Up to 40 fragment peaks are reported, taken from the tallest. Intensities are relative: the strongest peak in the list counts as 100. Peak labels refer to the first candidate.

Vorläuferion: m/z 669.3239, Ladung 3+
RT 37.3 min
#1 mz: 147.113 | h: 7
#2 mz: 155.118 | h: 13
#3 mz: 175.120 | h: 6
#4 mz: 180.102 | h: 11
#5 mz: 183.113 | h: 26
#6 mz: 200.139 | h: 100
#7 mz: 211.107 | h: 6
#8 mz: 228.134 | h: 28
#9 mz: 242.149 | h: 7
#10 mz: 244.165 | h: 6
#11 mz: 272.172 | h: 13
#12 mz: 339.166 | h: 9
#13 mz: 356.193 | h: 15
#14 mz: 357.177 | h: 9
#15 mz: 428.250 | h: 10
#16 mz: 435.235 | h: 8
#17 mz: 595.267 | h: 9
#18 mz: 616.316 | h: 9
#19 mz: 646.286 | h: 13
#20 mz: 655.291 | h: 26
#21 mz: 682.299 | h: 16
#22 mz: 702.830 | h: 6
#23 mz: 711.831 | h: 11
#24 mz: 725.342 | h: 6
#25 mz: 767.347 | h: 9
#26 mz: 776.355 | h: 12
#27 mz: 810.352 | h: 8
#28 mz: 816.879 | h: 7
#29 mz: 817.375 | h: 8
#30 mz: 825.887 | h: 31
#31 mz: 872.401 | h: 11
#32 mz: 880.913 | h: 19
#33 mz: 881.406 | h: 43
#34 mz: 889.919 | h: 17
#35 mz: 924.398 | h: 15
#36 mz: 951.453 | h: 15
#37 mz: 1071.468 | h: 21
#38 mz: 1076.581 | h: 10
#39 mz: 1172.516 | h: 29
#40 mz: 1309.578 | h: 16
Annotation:
- y1, 175.120
- a2, 200.139
- b2-NH3, 211.107
- b2, 228.134
- internal LQ, 242.149
- y2, 272.172
- b3-NH3, 339.166
- b3, 356.193
- internal QVE, 357.177
- y3, 435.235
- y4, 595.267
- y10-H2O²⁺, 646.286
- y10²⁺, 655.291
- y5, 682.299
- y11-H2O²⁺, 702.830
- y11²⁺, 711.831
- y12-H2O²⁺, 767.347
- y12²⁺, 776.355
- y6, 810.352
- y13-H2O²⁺, 816.879
- y13-NH3²⁺, 817.375
- y13²⁺, 825.887
- y14-H2O²⁺, 880.913
- y14-NH3²⁺, 881.406
- y14²⁺, 889.919
- y7, 924.398
- y8, 1071.468
- y9, 1172.516
- y10, 1309.578
Likeliest peptide: NLQVEIHTFNQSC(cam)YPR
Certainty: 99%
Lower-ranked matches: none close
Mods: carbamidomethylation on C13 | Elemental formula: C87H132N26O27S | Calculated monoisotopic mass: 2004.9476 Da | Precursor error: +1.1 ppm | Share of listed intensity explained: 81% | Cleavages seen: 14 of 15 | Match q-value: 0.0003 | Protein: UTP--glucose-1-phosphate uridylyltransferase (PSYICH_LOCUS2641, A0A9P0CL36) | Taxon: Psylliodes chrysocephalus

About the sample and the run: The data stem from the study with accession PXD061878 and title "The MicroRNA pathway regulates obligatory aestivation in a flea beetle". Sample from Psylliodes chrysocephalus. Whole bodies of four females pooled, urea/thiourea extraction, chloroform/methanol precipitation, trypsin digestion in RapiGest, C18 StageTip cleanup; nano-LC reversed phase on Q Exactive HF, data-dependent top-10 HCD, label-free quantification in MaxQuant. Conditions of this sample: material: whole body, adult females (pool of 4). The digesting enzyme was trypsin. Fragmentation type: HCD.